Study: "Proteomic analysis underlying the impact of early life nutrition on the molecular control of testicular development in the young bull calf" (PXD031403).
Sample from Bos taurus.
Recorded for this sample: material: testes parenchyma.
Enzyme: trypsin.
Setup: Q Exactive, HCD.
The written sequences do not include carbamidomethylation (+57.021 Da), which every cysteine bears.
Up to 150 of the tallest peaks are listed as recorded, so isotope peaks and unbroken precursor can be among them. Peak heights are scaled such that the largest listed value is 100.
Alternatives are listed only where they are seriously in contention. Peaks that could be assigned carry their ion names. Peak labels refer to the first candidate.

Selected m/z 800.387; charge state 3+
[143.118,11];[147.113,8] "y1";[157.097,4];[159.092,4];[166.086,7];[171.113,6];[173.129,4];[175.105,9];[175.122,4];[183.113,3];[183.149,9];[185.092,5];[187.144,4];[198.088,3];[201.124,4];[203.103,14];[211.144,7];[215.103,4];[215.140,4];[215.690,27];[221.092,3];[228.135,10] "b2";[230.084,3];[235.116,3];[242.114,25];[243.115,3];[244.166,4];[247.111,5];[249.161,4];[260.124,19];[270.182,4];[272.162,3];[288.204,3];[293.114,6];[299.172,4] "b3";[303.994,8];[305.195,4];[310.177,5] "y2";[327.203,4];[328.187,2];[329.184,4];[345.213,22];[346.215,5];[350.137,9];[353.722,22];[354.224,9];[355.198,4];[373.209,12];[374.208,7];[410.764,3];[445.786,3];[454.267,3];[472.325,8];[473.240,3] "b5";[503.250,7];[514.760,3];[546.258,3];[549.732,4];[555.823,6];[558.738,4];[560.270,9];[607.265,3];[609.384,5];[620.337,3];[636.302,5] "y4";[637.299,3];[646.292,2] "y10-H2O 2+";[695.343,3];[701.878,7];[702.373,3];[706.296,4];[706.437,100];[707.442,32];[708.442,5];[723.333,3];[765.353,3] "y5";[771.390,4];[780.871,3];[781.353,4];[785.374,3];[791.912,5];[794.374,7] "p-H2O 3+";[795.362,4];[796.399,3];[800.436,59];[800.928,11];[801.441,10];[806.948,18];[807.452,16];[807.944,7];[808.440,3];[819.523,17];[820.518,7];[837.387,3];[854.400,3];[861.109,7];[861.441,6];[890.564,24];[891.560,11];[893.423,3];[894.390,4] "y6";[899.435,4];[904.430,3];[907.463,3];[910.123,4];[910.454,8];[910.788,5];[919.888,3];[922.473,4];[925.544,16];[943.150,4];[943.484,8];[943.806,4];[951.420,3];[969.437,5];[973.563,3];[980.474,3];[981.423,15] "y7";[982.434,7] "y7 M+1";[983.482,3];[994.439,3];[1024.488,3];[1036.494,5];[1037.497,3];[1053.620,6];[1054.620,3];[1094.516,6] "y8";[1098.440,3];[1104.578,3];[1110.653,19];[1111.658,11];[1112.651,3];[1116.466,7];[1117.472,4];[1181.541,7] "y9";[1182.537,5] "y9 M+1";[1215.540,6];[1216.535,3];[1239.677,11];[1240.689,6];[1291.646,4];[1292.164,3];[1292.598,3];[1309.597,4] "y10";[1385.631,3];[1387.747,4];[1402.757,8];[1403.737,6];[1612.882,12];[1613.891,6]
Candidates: {"LNASSLGQFTAQSLSEEYYYK": 0.90}
Modified residues: none
Molecular formula: C108H159N25O37
Theoretical neutral mass: 2398.1329 Da
Bonds covered: 12 of 20
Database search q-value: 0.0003
Organism: Bos taurus
Residues whose order the peaks leave open: L1-N2, L6-A11
Probably mixed in: TTGIVM[Oxidation]DSGDGVTHTVPIYEGYALPHAILR, charge 4, m/z 800.66; its peaks: b2 at 203.103; b3 at 260.124; y2 at 288.204; b4 at 373.209; y4 at 472.325; y5 at 609.384; y6 at 706.437; y7 at 819.523; y8 at 890.564; y9 at 1053.620; y10 at 1110.653; y12 at 1402.757; y14 at 1612.882